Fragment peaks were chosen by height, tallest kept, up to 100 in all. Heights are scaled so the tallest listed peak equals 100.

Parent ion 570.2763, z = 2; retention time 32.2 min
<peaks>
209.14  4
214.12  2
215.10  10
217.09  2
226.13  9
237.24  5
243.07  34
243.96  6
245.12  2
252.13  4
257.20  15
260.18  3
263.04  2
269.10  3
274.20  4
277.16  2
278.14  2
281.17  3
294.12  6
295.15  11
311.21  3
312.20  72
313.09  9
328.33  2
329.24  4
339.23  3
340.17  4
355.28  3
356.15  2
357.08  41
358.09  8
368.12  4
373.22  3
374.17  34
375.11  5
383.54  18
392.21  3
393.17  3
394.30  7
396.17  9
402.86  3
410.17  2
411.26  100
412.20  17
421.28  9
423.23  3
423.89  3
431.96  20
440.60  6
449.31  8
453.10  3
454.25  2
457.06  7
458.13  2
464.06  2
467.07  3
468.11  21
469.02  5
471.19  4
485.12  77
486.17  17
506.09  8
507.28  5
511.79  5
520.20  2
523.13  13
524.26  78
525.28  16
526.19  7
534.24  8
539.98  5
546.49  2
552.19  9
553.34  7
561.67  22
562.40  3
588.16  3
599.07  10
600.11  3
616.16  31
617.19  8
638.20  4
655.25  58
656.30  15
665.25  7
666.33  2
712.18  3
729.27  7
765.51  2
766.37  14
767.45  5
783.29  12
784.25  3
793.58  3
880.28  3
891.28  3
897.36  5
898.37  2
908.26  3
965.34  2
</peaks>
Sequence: (pyro)-QMNQMIVHR
Chance of being right: 99%
Modifications: cyclisation to pyroglutamate on the N-terminus | Elemental formula: C47H78N16O13S2 | Calculated mass: 1138.5376 Da | Matched intensity: 66% | Protein match: Asparagine synthetase [glutamine-hydrolyzing] 1 (asnB, P54420) | Location: 25-33 | Measured neutral mass: 1138.538 Da | Residues whose order the peaks leave open: Q1-M2
Marked peaks: {"215.10": "a2", "226.13": "b2-NH3", "243.07": "b2", "294.12": "y2-H2O", "295.15": "y2-NH3", "312.20": "y2", "340.17": "b3-NH3", "357.08": "b3", "358.09": "b3 isotope", "411.26": "y3", "412.20": "y3 isotope", "449.31": "y7++", "467.07": "b4-H2O", "468.11": "b4-NH3", "469.02": "b4-NH3 isotope", "485.12": "b4", "486.17": "b4 isotope", "524.26": "y4", "525.28": "y4 isotope", "599.07": "b5-NH3", "600.11": "b5-NH3 isotope", "616.16": "b5", "617.19": "b5 isotope", "655.25": "y5", "656.30": "y5 isotope", "712.18": "b6-NH3", "729.27": "b6", "766.37": "y6-NH3", "767.45": "y6-NH3 isotope", "783.29": "y6", "784.25": "y6 isotope", "897.36": "y7", "898.37": "y7 isotope", "965.34": "b8"}

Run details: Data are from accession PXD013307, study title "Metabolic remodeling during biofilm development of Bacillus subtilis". Biological source: Bacillus subtilis subsp. subtilis NCIB 3610 = ATCC 6051 = DSM 10. The sample: strain: NCIB 3610; material: pellicle biofilm cells; time: 32 h. Protease: trypsin. Precursor fragmentation: HCD. Expect fragment mass errors of up to 0.5 m/z.